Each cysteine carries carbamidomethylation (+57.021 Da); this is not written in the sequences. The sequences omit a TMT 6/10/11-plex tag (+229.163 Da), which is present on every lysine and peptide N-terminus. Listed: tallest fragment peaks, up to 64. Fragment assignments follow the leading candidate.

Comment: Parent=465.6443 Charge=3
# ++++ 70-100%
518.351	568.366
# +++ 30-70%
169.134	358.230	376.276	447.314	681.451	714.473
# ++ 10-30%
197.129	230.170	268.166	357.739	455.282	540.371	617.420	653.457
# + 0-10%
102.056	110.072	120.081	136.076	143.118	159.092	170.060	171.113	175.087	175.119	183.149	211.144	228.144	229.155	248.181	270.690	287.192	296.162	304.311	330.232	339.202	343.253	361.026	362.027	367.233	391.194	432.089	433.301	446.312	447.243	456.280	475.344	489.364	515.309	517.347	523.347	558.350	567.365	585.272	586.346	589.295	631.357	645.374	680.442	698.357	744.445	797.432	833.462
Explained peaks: y1 376.276, y2 447.314, y3 518.351, y4 617.420, y5 714.473, y5^2+ 357.739, b1 287.192, b2 358.230, b3 455.282, b4 568.366, b5 681.451, a2 330.232, a4 540.371, a5 653.457, int(VA-CO) 143.118, int(PV-CO) 169.134, int(VA) 171.113, int(PI-CO) 183.149, int(PV) 197.129, int(PI) 211.144, int(PVA) 268.166, int(PVAA) 339.202, whole tag 230.170
Candidates, best first:
#1 GAPIIPVAAK 0.99
Modified residues: only the fixed ones
Elemental formula: C60[13C]8H117N13[15N]2O15
Matched intensity: 84%
Bonds covered: 9 of 9
Protein's organism: Rattus norvegicus
Observed mass: 1393.911 Da

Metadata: Species: Rattus norvegicus. Sample details: material: adenohypophysis; multiplexed conditions: negative control and GnRH (gonadorelin) treated. Protease for the digest: trypsin. Spectra were recorded on Q Exactive HF using HCD fragmentation.